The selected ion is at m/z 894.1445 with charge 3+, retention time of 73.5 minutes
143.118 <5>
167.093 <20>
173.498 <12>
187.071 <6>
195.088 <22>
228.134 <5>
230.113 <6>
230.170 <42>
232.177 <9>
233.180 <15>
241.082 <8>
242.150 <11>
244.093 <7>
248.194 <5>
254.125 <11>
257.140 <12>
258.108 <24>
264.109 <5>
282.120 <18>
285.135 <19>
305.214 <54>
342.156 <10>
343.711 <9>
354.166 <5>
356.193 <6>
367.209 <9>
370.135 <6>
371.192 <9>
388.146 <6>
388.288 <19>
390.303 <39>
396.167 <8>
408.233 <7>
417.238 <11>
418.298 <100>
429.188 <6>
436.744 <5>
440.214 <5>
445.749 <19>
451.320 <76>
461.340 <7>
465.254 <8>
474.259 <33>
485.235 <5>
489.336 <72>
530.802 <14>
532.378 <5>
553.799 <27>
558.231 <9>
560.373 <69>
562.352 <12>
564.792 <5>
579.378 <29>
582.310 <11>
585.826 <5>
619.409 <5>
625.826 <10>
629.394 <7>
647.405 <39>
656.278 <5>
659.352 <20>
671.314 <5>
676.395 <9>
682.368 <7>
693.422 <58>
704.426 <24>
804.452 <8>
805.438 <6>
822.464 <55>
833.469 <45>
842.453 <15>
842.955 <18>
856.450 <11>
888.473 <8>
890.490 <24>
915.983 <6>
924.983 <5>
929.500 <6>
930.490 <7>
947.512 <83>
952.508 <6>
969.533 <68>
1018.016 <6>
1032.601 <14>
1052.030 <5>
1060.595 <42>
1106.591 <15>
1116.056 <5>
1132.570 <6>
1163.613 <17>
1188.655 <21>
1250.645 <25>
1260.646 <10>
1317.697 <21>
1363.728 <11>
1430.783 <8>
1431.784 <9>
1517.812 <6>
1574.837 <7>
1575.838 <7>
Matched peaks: 451.320 -> y_1+ +K(+304.21); 579.378 -> y_2+ +Q; 693.422 -> y_3+ +N; 822.464 -> y_4+ +E; 969.533 -> y_5+ +F; 1106.591 -> y_6+ +H; 553.799 -> y_6++; 1163.613 -> y_7+ +G; 582.310 -> y_7++; 1250.645 -> y_8+ +S; 625.826 -> y_8++; 1363.728 -> y_9+ +L; 682.368 -> y_9++; 418.298 -> b_1+ +(+304.21)-L; 489.336 -> b_2+ +A; 560.373 -> b_3+ +A; 647.405 -> b_4+ +S; 704.426 -> b_5+ +G; 833.469 -> b_6+ +E; 890.490 -> b_7+ +G; 947.512 -> b_8+ +G; 1060.595 -> b_9+ +L; 1188.655 -> b_10+ +Q; 1317.697 -> b_11+ +E; 1430.783 -> b_12+ +L; 1517.812 -> b_13+ +S; 1574.837 -> b_14+ +G; 856.450 -> b_15++ +H; 562.352 -> y_2-NH3+; 676.395 -> y_3-NH3+; 804.452 -> y_4-H2O+; 805.438 -> y_4-NH3+; 952.508 -> y_5-NH3+; 1052.030 -> y_17-H2O++; 629.394 -> b_4-H2O+; 929.500 -> b_8-H2O+; 390.303 -> a_1+; 461.340 -> a_2+; 532.378 -> a_3+; 619.409 -> a_4+; 1032.601 -> a_9+; 888.473 -> precursor-NH3+++; 167.093 -> int GH-CO; 187.071 -> int GE; 195.088 -> int GH; 228.134 -> int GGL; 230.113 -> int AAS; 242.150 -> int LQ; 244.093 -> int EN; 257.140 -> int HF-CO; 258.108 -> int QE; 264.109 -> int SGH-H2O; 282.120 -> int SGH; 285.135 -> int HF; 342.156 -> int GHF; 356.193 -> int GGLQ; 371.192 -> int LQE; 429.188 -> int SGHF; 305.214 -> intact tag; 1431.784 -> b_12+ M+1; 1575.838 -> b_14+ M+1
Call: (+304.21)-LAASGEGGLQELSGHFENQK(+304.21) (confident, 99%)
Modifications: a TMTpro tag on the N-terminus and a TMTpro tag on K20 | Formula: C104[13C]14H188N28[15N]4O38 | Precursor mass error: +0.1 ppm | Cleavages seen: 19 of 19 | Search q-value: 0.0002 | Measured neutral mass: 2679.412 Da

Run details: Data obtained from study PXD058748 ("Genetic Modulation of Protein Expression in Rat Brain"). Sample organism: Rattus norvegicus. The sample: material: whole brain. The proteins had been digested by trypsin. The fragmentation method was HCD, and the measurements were made on Orbitrap Fusion.